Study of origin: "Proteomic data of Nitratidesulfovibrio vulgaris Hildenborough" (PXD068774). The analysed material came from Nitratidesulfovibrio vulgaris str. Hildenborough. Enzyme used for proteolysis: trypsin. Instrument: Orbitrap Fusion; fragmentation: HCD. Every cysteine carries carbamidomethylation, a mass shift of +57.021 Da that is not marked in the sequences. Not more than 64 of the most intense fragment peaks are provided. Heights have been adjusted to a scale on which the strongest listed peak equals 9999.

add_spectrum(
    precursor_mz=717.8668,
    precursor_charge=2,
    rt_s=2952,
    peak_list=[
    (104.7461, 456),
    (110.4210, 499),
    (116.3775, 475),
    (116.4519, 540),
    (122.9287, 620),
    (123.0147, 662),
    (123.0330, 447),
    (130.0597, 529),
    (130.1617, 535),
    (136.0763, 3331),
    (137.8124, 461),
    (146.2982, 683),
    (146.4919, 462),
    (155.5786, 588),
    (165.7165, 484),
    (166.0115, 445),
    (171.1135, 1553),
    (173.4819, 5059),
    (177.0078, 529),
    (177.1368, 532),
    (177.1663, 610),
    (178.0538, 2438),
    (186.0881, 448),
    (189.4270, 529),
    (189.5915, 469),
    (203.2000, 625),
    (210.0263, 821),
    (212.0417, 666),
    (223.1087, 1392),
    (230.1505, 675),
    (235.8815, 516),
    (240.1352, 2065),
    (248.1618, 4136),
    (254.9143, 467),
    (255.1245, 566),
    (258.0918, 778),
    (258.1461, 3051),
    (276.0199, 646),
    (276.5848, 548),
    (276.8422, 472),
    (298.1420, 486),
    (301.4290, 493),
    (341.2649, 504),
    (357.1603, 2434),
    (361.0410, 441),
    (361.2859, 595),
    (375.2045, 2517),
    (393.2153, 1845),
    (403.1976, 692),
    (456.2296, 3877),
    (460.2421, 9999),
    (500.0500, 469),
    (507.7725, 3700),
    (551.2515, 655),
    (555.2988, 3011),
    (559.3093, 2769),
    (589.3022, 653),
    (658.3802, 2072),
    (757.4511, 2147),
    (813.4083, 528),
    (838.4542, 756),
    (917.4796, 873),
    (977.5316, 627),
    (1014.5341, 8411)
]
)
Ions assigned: 248.1618: y2 +TK; 460.2421: y4 +PD; 559.3093: y5 +V; 658.3802: y6 +V; 757.4511: y7 +V; 917.4796: y8 +C; 1014.5341: y9 +P; 507.7725: y9++; 589.3022: y10++ +Y; 171.1135: b2 +LG; 258.1461: b3 +S; 240.1352: b3-H2O; 403.1976: b4-H2O; 230.1505: a3; 258.0918: PC internal; 357.1603: PCV internal; 456.2296: PCVV internal; 555.2988: PCVVV internal; 136.0763: imm(Y)
Sequence: LGSYPCVVVPDTK (confident, 99%)
Formula: C64H103N15O20S
Monoisotopic mass: 1433.7225 Da
Mass error: -2.4 ppm
Share of listed intensity explained: 62%
Source protein: CTP synthase (pyrG, Q72BL2)
Protein's organism: Nitratidesulfovibrio vulgaris
Observed mass: 1433.719 Da
Order taken from the database: L1-G2, P10-D11, T12-K13